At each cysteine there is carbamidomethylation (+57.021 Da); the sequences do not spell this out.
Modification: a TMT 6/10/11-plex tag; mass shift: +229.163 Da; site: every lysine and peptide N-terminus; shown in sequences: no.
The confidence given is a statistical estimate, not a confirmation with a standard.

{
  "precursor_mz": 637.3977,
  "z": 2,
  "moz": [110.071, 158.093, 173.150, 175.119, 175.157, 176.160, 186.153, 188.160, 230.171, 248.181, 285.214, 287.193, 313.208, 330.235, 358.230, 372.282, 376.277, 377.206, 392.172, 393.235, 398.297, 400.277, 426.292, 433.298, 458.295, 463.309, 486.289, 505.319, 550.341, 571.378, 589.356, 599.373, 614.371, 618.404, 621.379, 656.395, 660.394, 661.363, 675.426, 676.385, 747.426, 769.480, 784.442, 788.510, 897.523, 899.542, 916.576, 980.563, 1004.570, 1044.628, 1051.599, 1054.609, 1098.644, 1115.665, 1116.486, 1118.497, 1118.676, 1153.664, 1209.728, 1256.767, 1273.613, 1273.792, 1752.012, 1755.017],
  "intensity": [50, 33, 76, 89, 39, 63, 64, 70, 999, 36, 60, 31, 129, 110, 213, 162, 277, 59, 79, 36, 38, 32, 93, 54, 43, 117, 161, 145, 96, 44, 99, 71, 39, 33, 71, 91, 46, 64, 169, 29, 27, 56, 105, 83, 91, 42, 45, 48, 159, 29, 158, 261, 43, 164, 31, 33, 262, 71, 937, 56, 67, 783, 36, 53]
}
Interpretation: QQLGIEK
Probability: 0.50
Also possible: QQLGLEK [0.50]
Peak labels (first sequence): 376.277 [y1] | 505.319 [y2] | 618.404 [y3] | 675.426 [y4] | 788.510 [y5] | 916.576 [y6] | 358.230 [b1] | 486.289 [b2] | 599.373 [b3] | 656.395 [b4] | 769.480 [b5] | 899.542 [y6-NH3] | 330.235 [a1] | 458.295 [a2] | 571.378 [a3] | 1273.792 [precursor] | 230.171 [cleaved tag]

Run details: The biological material was derived from Homo sapiens. Recorded for this sample: strain: iPSC line with NKX2-1 GFP and SFTPC tdTomato reporters; material: iPSC-derived alveolar epithelial type 2 cells; genotype: doxycycline-inducible KRAS G12D in AAVS1; extract: whole proteome; tmt mix: doxycycline vs vehicle. Enzyme: trypsin. Instrument used: Q Exactive HF-X. The software merged each recognised isotope cluster into one peak at charge 1.